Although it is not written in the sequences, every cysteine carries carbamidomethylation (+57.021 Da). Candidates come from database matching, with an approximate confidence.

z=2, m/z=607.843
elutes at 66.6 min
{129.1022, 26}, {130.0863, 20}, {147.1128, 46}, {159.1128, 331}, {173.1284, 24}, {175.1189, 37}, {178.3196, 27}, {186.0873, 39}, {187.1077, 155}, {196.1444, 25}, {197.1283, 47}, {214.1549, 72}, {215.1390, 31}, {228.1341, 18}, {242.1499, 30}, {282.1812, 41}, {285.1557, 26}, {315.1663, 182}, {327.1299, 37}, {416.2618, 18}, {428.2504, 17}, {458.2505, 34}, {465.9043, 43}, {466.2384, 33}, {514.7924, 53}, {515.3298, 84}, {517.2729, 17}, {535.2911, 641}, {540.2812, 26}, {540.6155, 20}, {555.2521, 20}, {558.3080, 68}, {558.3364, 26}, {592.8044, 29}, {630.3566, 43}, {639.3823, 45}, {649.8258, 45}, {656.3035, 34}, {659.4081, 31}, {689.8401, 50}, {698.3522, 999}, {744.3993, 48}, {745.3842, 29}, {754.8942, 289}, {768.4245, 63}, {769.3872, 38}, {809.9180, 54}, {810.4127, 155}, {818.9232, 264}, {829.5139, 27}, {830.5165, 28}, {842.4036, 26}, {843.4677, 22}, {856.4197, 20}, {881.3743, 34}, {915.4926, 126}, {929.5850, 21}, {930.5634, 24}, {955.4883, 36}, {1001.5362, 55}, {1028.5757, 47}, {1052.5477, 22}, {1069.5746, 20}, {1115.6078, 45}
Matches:
1. VSLFEHELIK (very strong)
PTMs: none; Share of listed intensity explained: 23%; Cleavages seen: 8 of 9; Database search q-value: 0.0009; Neutral mass: 1213.671 Da; Termini: one end was not made by the enzyme
Fragment assignments:
159.1128: a(2)
187.1077: b(2)
915.4926: y(7)
558.3080: y(9) 2+
768.4245: y(6)
514.7924: y(8) 2+
1028.5757: y(8)
147.1128: y(1)
1115.6078: y(9)
639.3823: y(5)
282.1812: b(3)-H2O
955.4883: b(8)
458.2505: y(7) 2+
129.1022: y(1)-H2O
842.4036: b(7)
130.0863: y(1)-NH3

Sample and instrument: Conditions of this sample: organism: Homo sapiens; method: Orbitrap Fusion Lumos, trypsin digest, EThcD. The enzyme used for digestion was trypsin. For these spectra the fragmentation method was HCD.